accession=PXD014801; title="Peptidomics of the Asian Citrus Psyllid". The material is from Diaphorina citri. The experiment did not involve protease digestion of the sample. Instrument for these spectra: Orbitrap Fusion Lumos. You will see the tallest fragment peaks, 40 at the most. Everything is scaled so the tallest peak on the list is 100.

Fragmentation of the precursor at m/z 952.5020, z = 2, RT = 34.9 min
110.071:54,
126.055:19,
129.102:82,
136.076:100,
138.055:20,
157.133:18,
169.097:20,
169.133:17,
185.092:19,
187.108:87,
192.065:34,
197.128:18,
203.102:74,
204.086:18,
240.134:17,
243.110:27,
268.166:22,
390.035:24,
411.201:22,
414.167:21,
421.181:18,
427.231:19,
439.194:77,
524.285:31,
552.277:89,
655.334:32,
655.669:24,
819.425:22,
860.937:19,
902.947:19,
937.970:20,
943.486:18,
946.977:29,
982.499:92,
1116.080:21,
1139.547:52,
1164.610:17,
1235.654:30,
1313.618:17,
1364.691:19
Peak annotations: 1164.61 y(11)+; 1235.65 y(12)+ +A; 1364.69 y(13)+ +E; 427.23 b(5)+; 187.11 y(2)-H2O+; 157.13 a(2)+; 943.49 p-H2O++
Sequences that fit: {"AINGALEAATEKSKDLSSV": 0.60}
Observed mass: 1902.989 Da